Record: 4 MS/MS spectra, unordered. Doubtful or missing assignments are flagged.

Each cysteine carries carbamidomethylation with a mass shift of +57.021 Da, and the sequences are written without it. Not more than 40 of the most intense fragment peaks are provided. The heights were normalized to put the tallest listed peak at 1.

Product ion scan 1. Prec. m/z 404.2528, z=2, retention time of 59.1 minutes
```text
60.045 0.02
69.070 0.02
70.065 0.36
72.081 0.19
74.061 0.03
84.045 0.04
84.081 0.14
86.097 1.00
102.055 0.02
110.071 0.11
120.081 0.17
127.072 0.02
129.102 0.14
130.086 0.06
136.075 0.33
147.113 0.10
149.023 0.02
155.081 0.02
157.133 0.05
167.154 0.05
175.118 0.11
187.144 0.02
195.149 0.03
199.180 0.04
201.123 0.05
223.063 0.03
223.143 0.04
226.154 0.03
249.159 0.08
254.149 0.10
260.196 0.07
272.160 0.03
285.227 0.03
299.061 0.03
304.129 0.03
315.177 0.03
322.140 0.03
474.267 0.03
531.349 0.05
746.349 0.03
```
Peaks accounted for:
- 147.113: y1
- 260.196: y2
- 322.140: b3
- 129.102: y1-H2O
- 130.086: y1-NH3
- 304.129: b3-H2O
- 74.061: a1
- 84.081: imm. K-NH3
- 86.097: imm. L/I
- 136.075: imm. Y
ID: TYGIILK (50%); LYGTLLK (10%); anything else (40%)
The evidence is split between these peptides.
Observed mass: 806.491 Da

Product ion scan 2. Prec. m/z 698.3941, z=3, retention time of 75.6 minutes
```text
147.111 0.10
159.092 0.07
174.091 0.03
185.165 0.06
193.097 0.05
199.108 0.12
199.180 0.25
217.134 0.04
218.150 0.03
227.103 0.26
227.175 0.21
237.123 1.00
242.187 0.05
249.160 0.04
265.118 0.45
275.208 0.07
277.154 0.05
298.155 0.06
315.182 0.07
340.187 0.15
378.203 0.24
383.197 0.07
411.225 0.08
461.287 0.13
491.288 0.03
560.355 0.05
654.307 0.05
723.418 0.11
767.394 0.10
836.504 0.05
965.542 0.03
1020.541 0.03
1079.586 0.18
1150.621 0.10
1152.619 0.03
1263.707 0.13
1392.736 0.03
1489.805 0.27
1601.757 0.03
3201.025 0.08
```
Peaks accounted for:
- 147.111: y1
- 275.208: y2
- 461.287: y3
- 560.355: y4
- 723.418: y5
- 836.504: y6
- 965.542: y7
- 1079.586: y8
- 1150.621: y9
- 1263.707: y10
- 1392.736: y11
- 1489.805: y12
- 265.118: b2
- 378.203: b3
- 491.288: b4
- 237.123: a2
- 199.108: internal PE-CO
- 199.180: internal LI-CO
- 227.103: internal PE
- 227.175: internal LI
- 249.160: internal YL-CO
- 277.154: internal YL
- 315.182: internal WK
- 340.187: internal IPE
- 411.225: internal PELA
- 654.307: internal PELANE
- 159.092: imm. W
ID: TYLIIPELANEIYVWKK (99%)
Modifications: none
Theoretical neutral mass: 2092.1609 Da
Precursor mass error: -0.2 ppm
Bonds covered: 15 of 16
From protein: Putative cytosolic purine 5-nucleotidase (A0A3Q0KP95)
Protein positions: 355-371
Observed mass: 2092.160 Da

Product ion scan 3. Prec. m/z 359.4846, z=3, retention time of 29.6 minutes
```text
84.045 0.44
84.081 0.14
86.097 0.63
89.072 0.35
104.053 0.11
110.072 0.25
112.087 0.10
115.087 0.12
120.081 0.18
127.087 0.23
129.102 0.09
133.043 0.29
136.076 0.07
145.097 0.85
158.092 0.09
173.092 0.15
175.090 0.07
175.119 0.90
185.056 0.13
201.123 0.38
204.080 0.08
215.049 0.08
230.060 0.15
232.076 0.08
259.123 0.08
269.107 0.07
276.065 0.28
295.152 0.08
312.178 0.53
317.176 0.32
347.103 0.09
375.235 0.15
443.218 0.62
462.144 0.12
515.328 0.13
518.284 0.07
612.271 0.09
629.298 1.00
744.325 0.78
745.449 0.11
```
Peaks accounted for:
- 175.119: y1
- 312.178: y2
- 443.218: y3
- 629.298: y4
- 744.325: y5
- 173.092: b2
- 158.092: y1-NH3
- 295.152: y2-NH3
- 612.271: y4-NH3
- 145.097: a2
- 204.080: internal AC-CO
- 232.076: internal AC
- 269.107: internal MH
- 276.065: internal CD
- 347.103: internal ACD
- 462.144: internal CDW
- 104.053: imm. M
- 110.072: imm. H
- 112.087: imm. R-NH3
- 133.043: imm. C(cam)
ID: TACDWMHR (99%)
Modifications: only the fixed ones
Theoretical neutral mass: 1075.4328 Da
Precursor mass error: -0.7 ppm
Bonds covered: 6 of 7
From protein: Putative cytosolic purine 5-nucleotidase (A0A3Q0KP95)
Protein positions: 193-200
Observed mass: 1075.432 Da

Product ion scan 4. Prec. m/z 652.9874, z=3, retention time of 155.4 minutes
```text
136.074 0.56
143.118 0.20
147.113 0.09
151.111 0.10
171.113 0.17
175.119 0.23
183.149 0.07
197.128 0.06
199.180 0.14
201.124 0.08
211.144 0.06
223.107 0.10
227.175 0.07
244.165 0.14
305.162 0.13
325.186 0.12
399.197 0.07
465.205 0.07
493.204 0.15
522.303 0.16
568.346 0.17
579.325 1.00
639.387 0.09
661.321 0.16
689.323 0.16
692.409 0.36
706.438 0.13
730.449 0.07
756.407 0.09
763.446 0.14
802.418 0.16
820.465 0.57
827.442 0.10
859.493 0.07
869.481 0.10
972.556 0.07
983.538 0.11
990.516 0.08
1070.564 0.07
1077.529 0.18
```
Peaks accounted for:
- 175.119: y1
- 522.303: y4
- 579.325: y5
- 692.409: y6
- 763.446: y7
- 820.465: y8
- 983.538: y9
- 1070.564: y10
- 171.113: b2
- 305.162: y2-NH3
- 143.118: a2
- 201.124: internal SI
- 136.074: imm. Y
ID: AVAQQMEESYGALGSIFR (99%)
Modifications: none
Theoretical neutral mass: 1955.9411 Da
Precursor mass error: -0.4 ppm
Bonds covered: 9 of 17
From protein: Putative cytosolic purine 5-nucleotidase (A0A3Q0KP95)
Protein positions: 412-429
Observed mass: 1955.940 Da

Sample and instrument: Source organism: Schistosoma mansoni. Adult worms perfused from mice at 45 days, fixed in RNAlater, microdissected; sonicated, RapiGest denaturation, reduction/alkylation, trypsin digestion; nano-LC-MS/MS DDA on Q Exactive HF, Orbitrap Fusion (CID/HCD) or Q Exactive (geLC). The proteins had been digested by trypsin.